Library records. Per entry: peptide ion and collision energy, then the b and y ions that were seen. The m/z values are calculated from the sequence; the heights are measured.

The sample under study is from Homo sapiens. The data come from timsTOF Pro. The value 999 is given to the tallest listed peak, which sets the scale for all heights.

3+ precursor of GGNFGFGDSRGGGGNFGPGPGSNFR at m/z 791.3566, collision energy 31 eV
339.172 398 y6++
376.162 405 b4+
416.209 854 y8++
433.183 246 b5+
436.230 449 y3+
444.720 688 y9++
518.254 796 y10++
523.262 326 y4+
580.251 470 b6+
580.284 558 y5+
583.752 470 b13++
612.263 427 b14++
669.284 420 b15++
677.337 731 y6+
734.358 514 y7+
742.819 680 b16++
752.300 80 b8+
767.369 195 y16++
771.329 420 b17++
810.885 420 y17++
831.411 637 y8+
848.367 355 b19++
888.432 586 y9+
896.893 608 b20++
896.909 470 y19++
925.404 456 b21++
968.920 362 b22++
970.443 442 y20++
998.954 869 y21++
1035.501 181 y10+
1052.454 87 b11+
1072.488 999 y22++
1129.510 413 y23++
1149.544 87 y11+
1166.497 87 b13+
1223.519 340 b14+

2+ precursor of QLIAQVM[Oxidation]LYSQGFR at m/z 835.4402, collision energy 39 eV
242.150 381 b2+
322.187 167 y2+
355.234 999 b3+
379.209 704 y3+
426.271 699 b4+
507.267 595 y4+
554.330 64 b5+
594.299 849 y5+
653.398 537 b6+
757.363 335 y6+
800.433 225 b7+
870.447 370 y7+
913.518 121 b8+
1017.482 751 y8+
1116.551 173 y9+
1244.609 560 y10+
1315.646 191 y11+

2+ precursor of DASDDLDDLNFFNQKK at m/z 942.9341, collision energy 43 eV
274.103 307 b3+
275.208 492 y2+
389.130 415 b4+
403.266 745 y3+
504.157 715 b5+
517.309 430 y4+
617.241 184 b6+
664.378 999 y5+
732.268 423 b7+
811.446 538 y6+
847.295 323 b8+
925.489 561 y7+
960.379 338 b9+
1038.573 346 y8+
1074.422 169 b10+
1153.600 100 y9+
1221.491 377 b11+
1268.627 369 y10+
1381.711 361 y11+
1496.738 184 y12+
1611.765 338 y13+

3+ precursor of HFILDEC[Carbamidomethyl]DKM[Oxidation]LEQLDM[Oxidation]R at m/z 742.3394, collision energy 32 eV
285.135 495 b2+
322.154 926 y2+
398.219 513 b3+
437.181 385 y3+
511.303 605 b4+
534.247 623 y8++
550.265 284 y4+
598.294 999 y9++
626.330 458 b5+
653.284 504 b10++
678.324 376 y5+
709.826 605 b11++
735.823 752 y11++
755.372 596 b6+
774.347 394 b12++
800.344 385 y12++
807.367 816 y6+
914.400 293 y14++
920.451 238 y7+
952.432 467 b15++
970.942 641 y15++
1044.476 486 y16++
1067.486 92 y8+
1195.581 211 y9+
1310.608 92 y10+

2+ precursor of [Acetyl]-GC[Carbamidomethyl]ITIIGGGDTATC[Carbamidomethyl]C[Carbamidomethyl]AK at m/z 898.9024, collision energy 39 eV
373.154 999 b3+
474.202 375 b4+
538.211 258 y4+
587.286 367 b5+
639.259 500 y5+
700.370 445 b6+
811.344 312 y7+
814.413 484 b8+
983.392 359 y9+
986.461 421 b10+
1040.414 468 y10+
1097.435 429 y11+
1210.519 359 y12+
1323.603 382 y13+

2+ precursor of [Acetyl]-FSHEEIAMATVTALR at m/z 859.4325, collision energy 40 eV
414.177 820 b3+
543.220 384 b4+
559.356 205 y5+
660.404 500 y6+
672.262 785 b5+
731.441 339 y7+
785.346 535 b6+
856.384 999 b7+
862.482 303 y8+
933.519 776 y9+
987.424 455 b8+
1046.603 571 y10+
1058.461 187 b9+
1175.645 446 y11+
1304.688 339 y12+
1441.747 89 y13+

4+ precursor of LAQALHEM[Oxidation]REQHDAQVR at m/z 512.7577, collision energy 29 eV
274.187 246 y2+
313.187 299 b3+
363.188 348 y6++
384.224 141 b4+
402.246 176 y3+
473.283 999 y4+
491.739 269 y8++
569.789 739 y9++
588.310 577 y5+
598.298 185 b10++
643.307 312 y10++
662.327 216 b11++
707.828 577 y11++
725.369 334 y6+
730.857 374 b12++
776.358 462 y12++
832.900 449 y13++
853.427 189 y7+
868.418 533 y14++
982.470 123 y8+

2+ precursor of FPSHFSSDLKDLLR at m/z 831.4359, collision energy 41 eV
401.287 666 y3+
469.219 848 b4+
516.314 711 y4+
616.288 197 b5+
644.409 151 y5+
757.493 303 y6+
872.520 908 y7+
905.379 969 b8+
959.552 620 y8+
1018.463 379 b9+
1046.584 999 y9+
1193.652 515 y10+
1417.743 348 y12+

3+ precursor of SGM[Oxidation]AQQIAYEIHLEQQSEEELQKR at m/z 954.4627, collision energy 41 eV
292.096 731 b3+
363.133 786 b4+
491.192 638 b5+
544.357 675 y4+
619.250 999 b6+
673.314 398 b12++
673.399 259 y5+
702.342 759 y11++
732.334 888 b7+
758.884 611 y12++
794.377 416 b14++
802.442 194 y6+
803.372 157 b8+
827.413 703 y13++
883.955 666 y14++
948.477 222 y15++
966.435 92 b9+
1018.516 278 y8+
1030.008 509 y16++
1030.473 481 b18++
1065.527 768 y17++
1122.069 472 y18++
1146.575 435 y9+
1186.098 916 y19++
1208.562 527 b11+
1250.127 444 y20++
1285.646 666 y21++
1403.676 250 y11+